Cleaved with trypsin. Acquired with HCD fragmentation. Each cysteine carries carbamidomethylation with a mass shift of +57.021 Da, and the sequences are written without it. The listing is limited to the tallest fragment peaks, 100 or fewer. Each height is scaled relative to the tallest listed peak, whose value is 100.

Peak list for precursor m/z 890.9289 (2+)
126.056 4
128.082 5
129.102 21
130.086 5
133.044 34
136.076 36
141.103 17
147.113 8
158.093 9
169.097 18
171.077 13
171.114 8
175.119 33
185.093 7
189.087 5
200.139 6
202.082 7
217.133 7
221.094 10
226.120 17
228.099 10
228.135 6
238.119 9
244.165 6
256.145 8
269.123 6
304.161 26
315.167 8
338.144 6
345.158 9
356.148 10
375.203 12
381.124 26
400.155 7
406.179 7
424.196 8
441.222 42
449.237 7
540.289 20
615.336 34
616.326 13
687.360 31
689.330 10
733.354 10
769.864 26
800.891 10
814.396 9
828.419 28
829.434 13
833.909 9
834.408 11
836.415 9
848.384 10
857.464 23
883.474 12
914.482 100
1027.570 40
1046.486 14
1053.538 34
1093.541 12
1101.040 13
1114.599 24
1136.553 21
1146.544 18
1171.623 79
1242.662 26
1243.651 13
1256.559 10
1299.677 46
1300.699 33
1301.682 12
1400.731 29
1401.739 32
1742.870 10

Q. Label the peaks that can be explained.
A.
* 175.119 = y1 +R
* 304.161 = y2 +E
* 441.222 = y3 +H
* 540.289 = y4 +V
* 687.360 = y5 +F
* 857.464 = y7 +GL
* 914.482 = y8 +G
* 1027.570 = y9 +I
* 1114.599 = y10 +S
* 1171.623 = y11 +G
* 1242.662 = y12 +A
* 1299.677 = y13 +G
* 1400.731 = y14 +T
* 221.094 = b2 +YG
* 381.124 = b3 +C
* 158.093 = y1-NH3
* 424.196 = y3-NH3
* 449.237 = y8-NH3++
* 171.114 = internal IG
* 228.135 = internal IGG
* 315.167 = internal GSIG
* 375.203 = internal GGLF
* 133.044 = C(cam) immonium
* 136.076 = Y immonium
* 1401.739 = y14 M+1

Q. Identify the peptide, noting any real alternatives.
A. {"YGCTGAGSIGGLFVHER": "99%"}

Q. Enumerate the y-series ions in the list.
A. y1, y2, y3, y4, y5, y7, y8, y9, y10, y11, y12, y13 and y14.

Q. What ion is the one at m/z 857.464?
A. The identity of the m/z 857.464 peak is y7: the last 7 residues (GLFVHER), charge 1+.

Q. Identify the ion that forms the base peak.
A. m/z 914.482: y8, the last 8 residues (GGLFVHER), charge 1+.

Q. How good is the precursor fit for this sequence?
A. Against the calculated m/z of 890.9254, the error is +3.9 ppm.